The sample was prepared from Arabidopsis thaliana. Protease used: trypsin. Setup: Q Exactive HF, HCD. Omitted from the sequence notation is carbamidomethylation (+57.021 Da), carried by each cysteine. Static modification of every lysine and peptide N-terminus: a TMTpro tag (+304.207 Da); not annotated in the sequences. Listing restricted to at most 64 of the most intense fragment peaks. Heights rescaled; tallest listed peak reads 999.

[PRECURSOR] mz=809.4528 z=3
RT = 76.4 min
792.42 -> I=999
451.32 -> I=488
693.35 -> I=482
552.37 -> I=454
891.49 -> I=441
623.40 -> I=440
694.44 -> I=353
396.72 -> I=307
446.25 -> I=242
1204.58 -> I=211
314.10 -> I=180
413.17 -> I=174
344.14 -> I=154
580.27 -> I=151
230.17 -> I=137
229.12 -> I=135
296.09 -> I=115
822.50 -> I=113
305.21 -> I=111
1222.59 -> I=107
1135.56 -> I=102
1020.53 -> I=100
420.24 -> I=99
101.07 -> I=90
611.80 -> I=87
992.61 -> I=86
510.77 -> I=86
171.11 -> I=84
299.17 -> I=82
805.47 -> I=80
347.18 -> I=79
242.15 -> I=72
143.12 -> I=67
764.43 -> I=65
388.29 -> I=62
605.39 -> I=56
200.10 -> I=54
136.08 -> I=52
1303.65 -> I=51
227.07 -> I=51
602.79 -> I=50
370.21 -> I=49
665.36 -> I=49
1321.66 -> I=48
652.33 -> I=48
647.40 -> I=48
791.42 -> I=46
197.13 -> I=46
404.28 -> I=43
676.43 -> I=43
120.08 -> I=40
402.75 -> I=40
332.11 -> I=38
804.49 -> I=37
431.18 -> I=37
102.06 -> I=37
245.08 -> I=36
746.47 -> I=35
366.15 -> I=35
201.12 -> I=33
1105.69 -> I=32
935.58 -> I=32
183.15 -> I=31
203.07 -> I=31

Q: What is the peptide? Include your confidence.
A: DCLVVEDSVIGLQAATK (0.99)

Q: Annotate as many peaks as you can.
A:
451.32	y_1
552.37	y_2
623.40	y_3
694.44	y_4
822.50	y_5
935.58	y_6
992.61	y_7
1105.69	y_8
420.24	b_1
580.27	b_2
693.35	b_3
792.42	b_4
891.49	b_5
1020.53	b_6
1135.56	b_7
1222.59	b_8
1321.66	b_9
605.39	y_3-H2O
676.43	y_4-H2O
804.49	y_5-H2O
805.47	y_5-NH3
402.75	y_5-H2O²⁺
1204.58	b_8-H2O
1303.65	b_9-H2O
665.36	a_3
764.43	a_4
143.12	internal IG-CO
171.11	internal IG
200.10	internal QA
201.12	internal VE-CO
203.07	internal DS
227.07	internal ED-H2O
229.12	internal VE
242.15	internal LQ
245.08	internal ED
299.17	internal GLQ
314.10	internal EDS-H2O
332.11	internal EDS
344.14	internal VED
370.21	internal GLQA
431.18	internal VEDS
101.07	imm(Q)
102.06	imm(E)
305.21	whole tag

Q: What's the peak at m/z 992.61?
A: Assignment for m/z 992.61: y_7, i.e. the last 7 residues (GLQAATK), charge 1+.

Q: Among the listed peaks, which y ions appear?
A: y1, y2, y3, y4, y5, y6, y7 and y8.

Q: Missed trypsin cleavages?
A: None were missed.

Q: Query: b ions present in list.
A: b1, b2, b3, b4, b5, b6, b7, b8 and b9.